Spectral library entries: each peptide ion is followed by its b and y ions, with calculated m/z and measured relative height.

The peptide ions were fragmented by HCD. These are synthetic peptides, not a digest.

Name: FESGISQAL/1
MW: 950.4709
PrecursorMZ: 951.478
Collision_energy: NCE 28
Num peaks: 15
132.102 16 y1
203.139 13 y2
277.118 90 b2
331.198 30 y3
364.150 43 b3
418.230 56 y4
421.172 94 b4
531.314 6 y5
534.256 100 b5
588.335 8 y6
621.288 41 b6
675.367 35 y7
749.346 49 b7
804.410 3 y8
820.384 84 b8

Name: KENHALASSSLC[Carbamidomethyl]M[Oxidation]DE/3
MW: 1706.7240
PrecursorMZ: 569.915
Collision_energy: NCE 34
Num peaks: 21
148.060 100 y1
255.127 10 b4++
258.145 3 b2
263.087 34 y2
290.646 21 b5++
347.188 19 b6++
372.188 3 b3
382.706 18 b7++
410.123 19 y3
426.222 15 b8++
469.738 13 b9++
509.247 19 b4
513.254 30 b10++
580.284 22 b5
649.812 7 b12++
693.368 15 b6
764.405 12 b7
851.437 6 b8
938.469 7 b9
1025.501 9 b10
1138.585 7 b11

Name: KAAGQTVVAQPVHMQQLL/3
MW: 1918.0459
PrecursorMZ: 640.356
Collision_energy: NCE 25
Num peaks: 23
110.071 2 imm H
132.102 18 y1
245.186 14 y2
328.690 7 b7++
373.245 1 y3
378.224 9 b8++
413.743 10 b9++
477.772 7 b10++
483.265 3 y8++
557.304 5 b6
632.344 1 y5
644.362 2 b13++
656.373 18 b7
709.882 4 b14++
755.441 16 b8
769.403 2 y6
773.912 33 b15++
826.478 8 b9
837.941 100 b16++
894.483 36 b17++
954.537 6 b10
965.524 16 y8
1164.619 2 y10

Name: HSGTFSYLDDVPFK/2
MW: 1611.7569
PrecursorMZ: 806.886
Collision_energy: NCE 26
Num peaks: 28
147.113 9 y1
225.098 45 b2
282.120 4 b3
294.181 6 y2
383.167 8 b4
391.234 100 y3
447.211 2 b8++
490.302 41 y4
530.236 8 b5
562.238 1 b10++
605.329 15 y5
611.772 2 b11++
617.268 6 b6
720.356 5 y6
738.356 2 y13++
780.331 7 b7
833.440 6 y7
893.415 6 b8
996.504 7 y8
1008.442 11 b9
1083.536 12 y9
1123.469 40 b10
1222.537 48 b11
1230.604 9 y10
1331.652 3 y11
1388.673 26 y12
1466.659 3 b13
1475.705 18 y13

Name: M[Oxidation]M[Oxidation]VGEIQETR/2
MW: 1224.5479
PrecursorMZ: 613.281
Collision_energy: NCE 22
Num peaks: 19
175.119 6 y1
276.167 16 y2
295.078 54 b2
394.146 41 b3
405.209 14 y3
451.168 7 b4
466.246 2 y8++
533.268 28 y4
539.763 3 y9++
580.211 16 b5
646.352 27 y5
693.295 12 b6
775.394 13 y6
821.353 6 b7
832.416 100 y7
931.484 69 y8
950.396 8 b8
1051.443 2 b9
1078.520 5 y9